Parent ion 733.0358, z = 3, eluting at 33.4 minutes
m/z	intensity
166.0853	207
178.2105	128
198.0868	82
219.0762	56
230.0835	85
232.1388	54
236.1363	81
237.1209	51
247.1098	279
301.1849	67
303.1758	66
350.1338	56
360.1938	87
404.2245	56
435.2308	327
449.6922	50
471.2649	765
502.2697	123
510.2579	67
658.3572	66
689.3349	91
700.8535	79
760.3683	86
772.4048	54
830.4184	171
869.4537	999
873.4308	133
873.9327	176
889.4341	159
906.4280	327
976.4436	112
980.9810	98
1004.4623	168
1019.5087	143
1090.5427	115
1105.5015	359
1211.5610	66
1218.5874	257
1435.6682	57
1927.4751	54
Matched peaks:
303.1758	y2
502.2697	y4
658.3572	y6
772.4048	y7
869.4537	y8
435.2308	y8^2
198.0868	b3-H2O
1211.5610	b14-H2O
Possible peptides: {"GSAINQDGASGGLTVPNGVAQQR": "60%"}
Observed mass: 2196.086 Da
Further peaks fit a co-eluting peptide: VM[+15.9949]ITDGVDDVAASR, 2+, precursor 732.85. Ions: b2 247.1098, b3 360.1938, y4 404.2245, y9 889.4341, y10 1004.4623, y11 1105.5015, y12 1218.5874

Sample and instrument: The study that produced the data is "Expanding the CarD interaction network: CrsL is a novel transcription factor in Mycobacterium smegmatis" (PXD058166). Sample organism: Mycolicibacterium smegmatis. Experimental condition: material: cells; genotype: ApeB-FLAG; treatment: anhydrotetracycline induction; dose: 10 ng/mL anhydrotetracycline; time: stationary phase (24 h); medium: Middlebrook 7H9 with 0.2% glycerol and 0.05% Tween 80; extract: anti-FLAG immunoprecipitation eluate. Protease: trypsin. Fragment spectra were generated by HCD and measured on Orbitrap Fusion Lumos.